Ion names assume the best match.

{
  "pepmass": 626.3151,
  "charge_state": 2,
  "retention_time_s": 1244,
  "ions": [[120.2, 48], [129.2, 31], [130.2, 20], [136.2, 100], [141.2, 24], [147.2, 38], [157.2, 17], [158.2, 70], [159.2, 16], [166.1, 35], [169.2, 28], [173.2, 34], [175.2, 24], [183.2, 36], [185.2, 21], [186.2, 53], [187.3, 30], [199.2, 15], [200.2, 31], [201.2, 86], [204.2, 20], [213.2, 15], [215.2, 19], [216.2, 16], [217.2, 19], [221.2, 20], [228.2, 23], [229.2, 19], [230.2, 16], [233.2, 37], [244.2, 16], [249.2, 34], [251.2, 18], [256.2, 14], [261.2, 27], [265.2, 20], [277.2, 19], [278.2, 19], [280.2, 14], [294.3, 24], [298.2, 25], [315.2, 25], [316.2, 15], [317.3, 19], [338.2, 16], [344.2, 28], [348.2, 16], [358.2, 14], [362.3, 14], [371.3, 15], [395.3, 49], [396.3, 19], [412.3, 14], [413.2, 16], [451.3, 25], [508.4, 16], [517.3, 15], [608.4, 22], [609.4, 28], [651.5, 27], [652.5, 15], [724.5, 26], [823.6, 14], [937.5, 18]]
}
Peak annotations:
m/z 120.2: imm F
m/z 129.2: y1-H2O
m/z 147.2: y1
m/z 158.2: a2
m/z 169.2: b2-NH3
m/z 186.2: b2
m/z 277.2: y2-NH3
m/z 294.3: y2
m/z 298.2: b3-NH3
m/z 315.2: b3
m/z 395.3: y3
m/z 412.3: b4-NH3
m/z 508.4: y4
m/z 609.4: y5
m/z 724.5: y6
m/z 823.6: y7
m/z 937.5: y8
ID: NAENVDTITFK [very strong, 99%]
Elemental formula: C54H86N14O20
Precursor mass error: +1.1 ppm
Intensity explained: 32%
Protein match: Ras-like GTP-binding protein RhoL isoform X1 (552419, A0A7M7L4R4)
Position in protein: 135-145
Protein's organism: Apis mellifera
Residues whose order the peaks leave open: N1-A2

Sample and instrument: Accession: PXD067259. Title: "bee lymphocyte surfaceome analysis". The specimen is from Apis mellifera. Conditions of this sample: material: hemocytes; extract: cell-surface tryptic shaving peptides. Protein digestion was performed with trypsin. Instrument: Orbitrap Exploris 240 (fragmentation by HCD). The fragment scans are low resolution (about ±0.5 m/z).